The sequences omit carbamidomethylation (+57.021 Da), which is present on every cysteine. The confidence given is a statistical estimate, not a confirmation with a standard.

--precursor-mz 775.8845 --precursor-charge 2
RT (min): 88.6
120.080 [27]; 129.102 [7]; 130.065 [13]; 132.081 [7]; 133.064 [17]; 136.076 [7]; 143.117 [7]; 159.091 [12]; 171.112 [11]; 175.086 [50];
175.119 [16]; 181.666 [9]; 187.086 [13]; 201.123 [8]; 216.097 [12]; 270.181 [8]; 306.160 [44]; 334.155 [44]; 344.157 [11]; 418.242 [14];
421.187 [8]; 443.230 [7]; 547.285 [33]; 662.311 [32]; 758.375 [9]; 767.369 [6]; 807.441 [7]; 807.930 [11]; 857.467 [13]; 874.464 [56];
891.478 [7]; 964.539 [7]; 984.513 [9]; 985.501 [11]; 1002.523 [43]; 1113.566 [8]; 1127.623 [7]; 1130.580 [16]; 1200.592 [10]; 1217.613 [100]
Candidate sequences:
1. FWSQQVLDEATAR: 0.99
Mods: none | Calculated monoisotopic mass: 1549.7525 Da | Mass error: +1.3 ppm | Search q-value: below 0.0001 | Source protein: L-cysteine:1D-myo-inositol 2-amino-2-deoxy-alpha-D-glucopyranoside ligase (mshC, P9WJM9) | Position in protein: 329-341 | Protein's organism: Mycobacterium tuberculosis
Annotation:
120.080 [27] [F immonium]; 129.102 [7] [none]; 130.065 [13] [none]; 132.081 [7] [none]; 133.064 [17] [none]; 136.076 [7] [none]; 143.117 [7] [none]; 159.091 [12] [W immonium]; 171.112 [11] [none]; 175.086 [50] [none];
175.119 [16] [y1]; 181.666 [9] [none]; 187.086 [13] [none]; 201.123 [8] [none]; 216.097 [12] [int. SQ]; 270.181 [8] [none]; 306.160 [44] [a2]; 334.155 [44] [b2]; 344.157 [11] [int. SQQ]; 418.242 [14] [y4];
421.187 [8] [b3]; 443.230 [7] [none]; 547.285 [33] [y5]; 662.311 [32] [y6]; 758.375 [9] [none]; 767.369 [6] [precursor-NH3(2+)]; 807.441 [7] [none]; 807.930 [11] [none]; 857.467 [13] [none]; 874.464 [56] [y8];
891.478 [7] [none]; 964.539 [7] [none]; 984.513 [9] [y9-H2O]; 985.501 [11] [y9-NH3]; 1002.523 [43] [y9]; 1113.566 [8] [none]; 1127.623 [7] [none]; 1130.580 [16] [y10]; 1200.592 [10] [y11-NH3]; 1217.613 [100] [y11]

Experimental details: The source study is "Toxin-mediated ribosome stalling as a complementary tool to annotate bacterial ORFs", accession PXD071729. The specimen is from Mycobacterium tuberculosis H37Rv. The peptides come from proteins digested with trypsin. Instrument = Orbitrap Eclipse.